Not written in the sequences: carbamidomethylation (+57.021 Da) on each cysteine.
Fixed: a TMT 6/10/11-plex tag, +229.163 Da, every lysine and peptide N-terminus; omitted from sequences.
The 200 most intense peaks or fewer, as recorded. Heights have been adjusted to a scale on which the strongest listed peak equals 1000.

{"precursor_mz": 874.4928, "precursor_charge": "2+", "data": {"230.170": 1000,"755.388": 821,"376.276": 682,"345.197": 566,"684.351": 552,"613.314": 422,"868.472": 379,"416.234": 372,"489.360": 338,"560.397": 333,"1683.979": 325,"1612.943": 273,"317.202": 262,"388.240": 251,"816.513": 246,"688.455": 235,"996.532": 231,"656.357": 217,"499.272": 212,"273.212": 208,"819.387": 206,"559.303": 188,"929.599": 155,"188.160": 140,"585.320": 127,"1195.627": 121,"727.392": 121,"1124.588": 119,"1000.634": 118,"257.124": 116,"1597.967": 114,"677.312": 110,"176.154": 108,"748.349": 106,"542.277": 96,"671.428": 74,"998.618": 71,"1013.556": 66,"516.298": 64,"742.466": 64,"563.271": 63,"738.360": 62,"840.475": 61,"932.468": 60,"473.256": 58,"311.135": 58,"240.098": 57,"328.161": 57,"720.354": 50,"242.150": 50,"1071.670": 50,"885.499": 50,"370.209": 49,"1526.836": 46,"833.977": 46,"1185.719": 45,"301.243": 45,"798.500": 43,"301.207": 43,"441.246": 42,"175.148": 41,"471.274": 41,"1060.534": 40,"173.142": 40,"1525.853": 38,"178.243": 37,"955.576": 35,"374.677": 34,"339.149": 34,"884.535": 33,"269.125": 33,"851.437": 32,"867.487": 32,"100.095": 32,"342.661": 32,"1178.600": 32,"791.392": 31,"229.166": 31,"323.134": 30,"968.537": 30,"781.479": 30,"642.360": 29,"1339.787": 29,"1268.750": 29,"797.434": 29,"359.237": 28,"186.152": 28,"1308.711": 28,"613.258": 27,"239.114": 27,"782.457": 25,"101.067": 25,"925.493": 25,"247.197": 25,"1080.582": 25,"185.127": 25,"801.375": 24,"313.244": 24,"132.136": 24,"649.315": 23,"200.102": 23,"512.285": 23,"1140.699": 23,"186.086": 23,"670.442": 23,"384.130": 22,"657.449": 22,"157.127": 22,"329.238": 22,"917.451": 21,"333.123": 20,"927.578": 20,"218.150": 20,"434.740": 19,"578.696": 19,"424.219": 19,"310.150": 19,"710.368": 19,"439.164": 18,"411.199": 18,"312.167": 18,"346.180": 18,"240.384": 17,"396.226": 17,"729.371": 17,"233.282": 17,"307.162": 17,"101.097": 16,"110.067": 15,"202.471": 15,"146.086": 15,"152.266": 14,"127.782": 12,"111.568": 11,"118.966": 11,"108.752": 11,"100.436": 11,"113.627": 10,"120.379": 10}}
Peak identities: 230.170 tag ion, 755.388 b6-64, 376.276 y1, 345.197 b1, 684.351 b5-64, 613.314 b4-64, 868.472 b7-64, 416.234 b2, 489.360 y2, 560.397 y3, 317.202 a1, 388.240 a2, 816.513 y5, 688.455 y4, 996.532 b8-64, 499.272 b3-64, 819.387 b6, 929.599 y6, 1195.627 b10-64, 1124.588 b9-64, 1000.634 y7, 257.124 int NAA, 677.312 b4, 748.349 b5, 671.428 y4-17, 563.271 b3, 932.468 b7, 328.161 int QQA, 720.354 a5, 1071.670 y8, 370.209 int IQQ, 1185.719 y9, 441.246 int AIQQ, 1060.534 b8, 791.392 a6, 1339.787 y11-64, 1268.750 y10-64, 1308.711 b11-64, 801.375 b6-18, 649.315 a4, 670.442 y4-18, 333.123 int AM[+15.9949]N
What it could be:
1. DAM[+15.9949]NAAIQQAIK (0.99)
Elemental formula: C69[13C]8H132N18[15N]2O23S
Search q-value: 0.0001
Organism: Homo sapiens
Neutral mass: 1746.971 Da

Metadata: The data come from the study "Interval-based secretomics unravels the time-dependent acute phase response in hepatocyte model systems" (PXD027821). Source organism: Homo sapiens. Sample details: material: secretome (cell culture supernatant). The peptides come from proteins digested with trypsin. Acquired on Q Exactive.